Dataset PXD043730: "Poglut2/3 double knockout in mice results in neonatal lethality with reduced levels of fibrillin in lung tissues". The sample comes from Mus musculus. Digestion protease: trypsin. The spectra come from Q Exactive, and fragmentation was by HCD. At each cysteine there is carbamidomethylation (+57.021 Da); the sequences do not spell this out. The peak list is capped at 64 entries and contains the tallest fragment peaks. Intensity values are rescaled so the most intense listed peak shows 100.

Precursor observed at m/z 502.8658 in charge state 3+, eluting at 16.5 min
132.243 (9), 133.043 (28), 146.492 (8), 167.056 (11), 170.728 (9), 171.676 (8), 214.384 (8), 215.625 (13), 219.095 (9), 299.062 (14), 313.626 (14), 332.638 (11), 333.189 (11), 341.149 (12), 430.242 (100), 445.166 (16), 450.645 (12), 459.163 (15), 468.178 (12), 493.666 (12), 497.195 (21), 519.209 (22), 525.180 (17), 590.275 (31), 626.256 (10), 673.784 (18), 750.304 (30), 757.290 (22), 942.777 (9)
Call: CHRDGMCCPGTR
Posterior probability: 99%
Theoretical neutral mass: 1505.5744 Da; Error: +0.7 ppm; Backbone bonds with an ion: 6 of 11; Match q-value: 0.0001; Organism: Mus musculus; Measured neutral mass: 1505.576 Da; Residues whose order the peaks leave open: H2-G5, G10-R12
Peak annotations:
y4 430.242
y5 590.275
y6 750.304
a1 133.043
b6 757.290
precursor-NH3(3+) 497.195
y11(2+) 673.784
b7(2+) 459.163
b5(2+) 313.626
y4(2+) 215.625
y3 333.189